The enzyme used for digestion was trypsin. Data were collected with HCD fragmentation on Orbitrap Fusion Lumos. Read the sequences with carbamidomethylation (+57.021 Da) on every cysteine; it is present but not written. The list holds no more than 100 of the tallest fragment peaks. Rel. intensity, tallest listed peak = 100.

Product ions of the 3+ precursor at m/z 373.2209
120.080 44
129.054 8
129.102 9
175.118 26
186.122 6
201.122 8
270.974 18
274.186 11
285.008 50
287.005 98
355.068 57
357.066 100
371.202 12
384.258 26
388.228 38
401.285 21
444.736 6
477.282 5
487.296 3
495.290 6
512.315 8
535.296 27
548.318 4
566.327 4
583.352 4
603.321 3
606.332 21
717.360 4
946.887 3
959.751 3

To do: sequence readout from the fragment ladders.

Taking the precursor at m/z 373.2209 with its charge of 3+, we get a neutral mass of 1116.641 Da.

y series from the C-terminal end, starting value H2O + H+ (19.018):
y1 175.118: +156.100 = R
y2 274.186: +99.068 = V
y3 388.228: +114.042 = N
y4 535.296: +147.068 = F
y5 606.332: +71.036 = A
How far from the last y ion to MH+? 511.32 = a stretch of undetermined residues

The b-ion series, read from the N-terminus, with a start of 1.007 (one proton):
b? 384.258: +383.251 = a stretch of undetermined residues
b? 512.315: +128.057 = Q
b? 583.352: +71.037 = A

From these steps alone: <gap 383.251>QAFNVR.

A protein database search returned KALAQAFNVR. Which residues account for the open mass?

383.251: KALA, 383.253 by calculation
Its calculated mass is 1116.640 Da, and the precursor gives 1116.641.

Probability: 99%
Fragment assignments:
120.08,imm(F)
388.23,y3
535.30,y4
175.12,y1
384.26,b4
606.33,y5
371.20,y3-NH3
274.19,y2
512.32,b5
495.29,b5-NH3
583.35,b6
717.36,y6-NH3
566.33,b6-NH3